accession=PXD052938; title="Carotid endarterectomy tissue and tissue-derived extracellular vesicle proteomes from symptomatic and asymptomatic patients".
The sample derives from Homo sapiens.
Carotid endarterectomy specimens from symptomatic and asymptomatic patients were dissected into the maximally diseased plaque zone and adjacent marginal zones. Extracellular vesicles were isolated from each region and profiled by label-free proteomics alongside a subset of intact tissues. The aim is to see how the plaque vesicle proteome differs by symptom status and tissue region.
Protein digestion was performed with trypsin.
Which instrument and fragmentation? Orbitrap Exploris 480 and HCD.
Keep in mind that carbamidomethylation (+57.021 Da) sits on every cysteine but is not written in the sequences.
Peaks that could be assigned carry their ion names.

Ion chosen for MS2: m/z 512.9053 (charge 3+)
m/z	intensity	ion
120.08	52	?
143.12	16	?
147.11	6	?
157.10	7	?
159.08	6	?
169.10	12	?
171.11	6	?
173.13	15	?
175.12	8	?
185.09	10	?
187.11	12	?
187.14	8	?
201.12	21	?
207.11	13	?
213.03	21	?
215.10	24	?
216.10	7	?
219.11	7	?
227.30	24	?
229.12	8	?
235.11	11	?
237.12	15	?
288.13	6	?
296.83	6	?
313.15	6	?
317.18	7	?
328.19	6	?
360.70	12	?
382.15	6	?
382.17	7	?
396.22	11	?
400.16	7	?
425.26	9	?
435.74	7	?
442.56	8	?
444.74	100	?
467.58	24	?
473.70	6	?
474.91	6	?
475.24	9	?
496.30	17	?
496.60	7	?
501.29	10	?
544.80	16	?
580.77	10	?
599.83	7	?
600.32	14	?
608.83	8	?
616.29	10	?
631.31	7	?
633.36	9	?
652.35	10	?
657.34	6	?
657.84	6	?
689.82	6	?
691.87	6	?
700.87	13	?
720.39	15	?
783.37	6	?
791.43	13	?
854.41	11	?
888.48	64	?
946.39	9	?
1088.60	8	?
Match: no peptide assigned
Observed mass: 1535.694 Da